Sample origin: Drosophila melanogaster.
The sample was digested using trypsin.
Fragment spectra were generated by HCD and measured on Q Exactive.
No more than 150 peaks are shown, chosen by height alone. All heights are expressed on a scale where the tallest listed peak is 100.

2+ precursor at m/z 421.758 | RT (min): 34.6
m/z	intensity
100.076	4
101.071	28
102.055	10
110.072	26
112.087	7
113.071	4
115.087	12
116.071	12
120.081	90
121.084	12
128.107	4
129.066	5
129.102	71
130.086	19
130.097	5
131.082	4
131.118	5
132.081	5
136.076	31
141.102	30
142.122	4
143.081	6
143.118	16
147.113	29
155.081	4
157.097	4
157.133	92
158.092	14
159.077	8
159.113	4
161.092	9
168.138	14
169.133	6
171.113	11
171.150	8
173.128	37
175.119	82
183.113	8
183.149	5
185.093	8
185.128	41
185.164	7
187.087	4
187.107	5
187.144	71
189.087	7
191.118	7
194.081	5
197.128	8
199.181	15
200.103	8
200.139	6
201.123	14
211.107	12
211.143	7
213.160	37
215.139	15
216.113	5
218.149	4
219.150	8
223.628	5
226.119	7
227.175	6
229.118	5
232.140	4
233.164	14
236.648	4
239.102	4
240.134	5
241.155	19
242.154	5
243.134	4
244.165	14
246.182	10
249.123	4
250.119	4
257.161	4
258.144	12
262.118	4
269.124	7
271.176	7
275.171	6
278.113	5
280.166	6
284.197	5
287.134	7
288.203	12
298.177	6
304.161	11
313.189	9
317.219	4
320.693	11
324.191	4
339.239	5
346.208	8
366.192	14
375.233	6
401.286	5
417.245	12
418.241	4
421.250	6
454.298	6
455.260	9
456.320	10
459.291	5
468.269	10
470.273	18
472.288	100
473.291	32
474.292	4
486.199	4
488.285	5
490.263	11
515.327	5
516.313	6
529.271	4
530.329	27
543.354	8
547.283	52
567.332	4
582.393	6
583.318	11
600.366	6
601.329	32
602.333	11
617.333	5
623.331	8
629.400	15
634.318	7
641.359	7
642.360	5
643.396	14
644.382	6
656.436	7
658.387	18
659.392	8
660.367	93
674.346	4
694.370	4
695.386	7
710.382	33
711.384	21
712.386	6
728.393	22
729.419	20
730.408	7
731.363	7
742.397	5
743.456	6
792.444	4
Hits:
1. LAQIIER (confident)
Mods: none | Elemental formula: C37H67N11O11 | Intensity explained: 20% | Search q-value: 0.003 | Neutral mass: 841.501 Da | Residues the ladder does not order: none
Interpreted peaks:
101.07 immonium Q
102.06 immonium E
112.09 immonium R-NH3
157.13 a2
158.09 y1-NH3
175.12 y1
185.13 b2
287.13 y2-NH3
304.16 y2
313.19 b3
320.69 y5-H2O 2+
417.25 y3
530.33 y4
641.36 y5-NH3
642.36 y5-NH3 M+1
658.39 y5
659.39 y5 M+1
729.42 y6